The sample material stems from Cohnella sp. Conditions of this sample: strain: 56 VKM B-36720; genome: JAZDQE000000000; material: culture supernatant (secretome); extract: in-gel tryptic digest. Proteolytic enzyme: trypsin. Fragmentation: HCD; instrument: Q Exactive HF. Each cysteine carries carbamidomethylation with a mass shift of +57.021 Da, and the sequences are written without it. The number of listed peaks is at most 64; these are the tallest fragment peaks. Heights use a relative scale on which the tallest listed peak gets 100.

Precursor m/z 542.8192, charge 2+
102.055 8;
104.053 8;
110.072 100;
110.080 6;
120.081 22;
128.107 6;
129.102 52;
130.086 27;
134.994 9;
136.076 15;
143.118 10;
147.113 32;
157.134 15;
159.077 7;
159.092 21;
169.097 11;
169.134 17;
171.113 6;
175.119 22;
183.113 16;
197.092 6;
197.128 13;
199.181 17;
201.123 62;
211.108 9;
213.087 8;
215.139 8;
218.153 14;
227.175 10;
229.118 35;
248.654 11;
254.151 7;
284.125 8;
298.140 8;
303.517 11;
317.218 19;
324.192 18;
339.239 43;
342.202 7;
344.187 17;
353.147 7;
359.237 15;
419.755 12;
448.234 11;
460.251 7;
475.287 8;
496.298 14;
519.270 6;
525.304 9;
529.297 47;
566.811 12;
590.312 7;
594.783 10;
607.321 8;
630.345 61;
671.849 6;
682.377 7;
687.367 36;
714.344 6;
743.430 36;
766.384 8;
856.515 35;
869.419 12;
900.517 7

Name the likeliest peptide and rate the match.
EVLLTPDGLK
Reliability: near certain

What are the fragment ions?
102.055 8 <a1>;
104.053 8 <unknown>;
110.072 100 <unknown>;
110.080 6 <unknown>;
120.081 22 <unknown>;
128.107 6 <unknown>;
129.102 52 <y1-18>;
130.086 27 <y1-17>;
134.994 9 <unknown>;
136.076 15 <unknown>;
143.118 10 <unknown>;
147.113 32 <y1>;
157.134 15 <unknown>;
159.077 7 <unknown>;
159.092 21 <unknown>;
169.097 11 <unknown>;
169.134 17 <unknown>;
171.113 6 <unknown>;
175.119 22 <unknown>;
183.113 16 <unknown>;
197.092 6 <unknown>;
197.128 13 <unknown>;
199.181 17 <unknown>;
201.123 62 <a2>;
211.108 9 <b2-18>;
213.087 8 <unknown>;
215.139 8 <unknown>;
218.153 14 <unknown>;
227.175 10 <unknown>;
229.118 35 <b2>;
248.654 11 <unknown>;
254.151 7 <unknown>;
284.125 8 <unknown>;
298.140 8 <unknown>;
303.517 11 <unknown>;
317.218 19 <y3>;
324.192 18 <b3-18>;
339.239 43 <unknown>;
342.202 7 <b3>;
344.187 17 <unknown>;
353.147 7 <unknown>;
359.237 15 <unknown>;
419.755 12 <y8-18(2+)>;
448.234 11 <unknown>;
460.251 7 <unknown>;
475.287 8 <unknown>;
496.298 14 <unknown>;
519.270 6 <unknown>;
525.304 9 <unknown>;
529.297 47 <y5>;
566.811 12 <unknown>;
590.312 7 <unknown>;
594.783 10 <unknown>;
607.321 8 <unknown>;
630.345 61 <y6>;
671.849 6 <unknown>;
682.377 7 <unknown>;
687.367 36 <unknown>;
714.344 6 <unknown>;
743.430 36 <y7>;
766.384 8 <unknown>;
856.515 35 <y8>;
869.419 12 <unknown>;
900.517 7 <unknown>